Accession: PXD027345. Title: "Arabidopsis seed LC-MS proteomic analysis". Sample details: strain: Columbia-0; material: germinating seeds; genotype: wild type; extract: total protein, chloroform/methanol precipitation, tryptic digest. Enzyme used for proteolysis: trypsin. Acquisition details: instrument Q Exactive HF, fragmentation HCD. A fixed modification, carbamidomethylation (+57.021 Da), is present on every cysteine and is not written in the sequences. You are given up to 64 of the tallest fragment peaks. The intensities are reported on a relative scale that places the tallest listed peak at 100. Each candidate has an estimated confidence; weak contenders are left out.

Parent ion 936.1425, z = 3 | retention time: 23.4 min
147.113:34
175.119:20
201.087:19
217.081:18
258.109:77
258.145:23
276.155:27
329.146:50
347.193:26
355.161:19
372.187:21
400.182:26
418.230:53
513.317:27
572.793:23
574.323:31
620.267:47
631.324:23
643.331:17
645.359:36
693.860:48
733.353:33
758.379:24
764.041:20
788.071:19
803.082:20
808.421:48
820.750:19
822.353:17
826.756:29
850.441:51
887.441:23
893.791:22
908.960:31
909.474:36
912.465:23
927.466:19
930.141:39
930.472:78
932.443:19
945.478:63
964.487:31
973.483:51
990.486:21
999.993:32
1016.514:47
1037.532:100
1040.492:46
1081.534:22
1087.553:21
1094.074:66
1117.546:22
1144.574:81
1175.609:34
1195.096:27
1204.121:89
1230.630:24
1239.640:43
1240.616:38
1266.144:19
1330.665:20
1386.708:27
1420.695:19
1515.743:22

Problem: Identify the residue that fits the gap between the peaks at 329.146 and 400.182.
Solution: Between the peaks lies a gap of 71.036, matching alanine (A), for which the residue mass is 71.037.

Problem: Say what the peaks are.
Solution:
1037.532  y21++
1204.121  y24++
1144.574  y12+
930.472  prec-NH3+++
258.109  b3+
1094.074  y22++
945.478  y9+
418.230  y4+
850.441  y26+++
973.483  y20++
329.146  b4+
693.860  y15++
808.421  y8+
620.267  b7+
1016.514  y10+
1239.640  y25++
930.141  prec-H2O+++
645.359  y7+
147.113  y1+
1175.609  y23++
733.353  b8+
999.993  b21++
574.323  y6+
964.487  y20-H2O++
908.960  y19++
1195.096  b25++
276.155  y2+
1386.708  y15+
400.182  b5+
347.193  y3+
758.379  y16++
258.145  y2-H2O+
572.793  y12++
887.441  b19-NH3++
912.465  y28+++
1515.743  y16+
1081.534  b22++
1087.553  y11+
990.486  b10+
372.187  a5+
1330.665  b28++
201.087  EA internal
1420.695  b14+
927.466  y9-H2O+
1266.144  b27++

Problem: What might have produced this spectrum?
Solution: AGEAAGYIKETTVEGGKGAAHYAGVAAEK - almost certain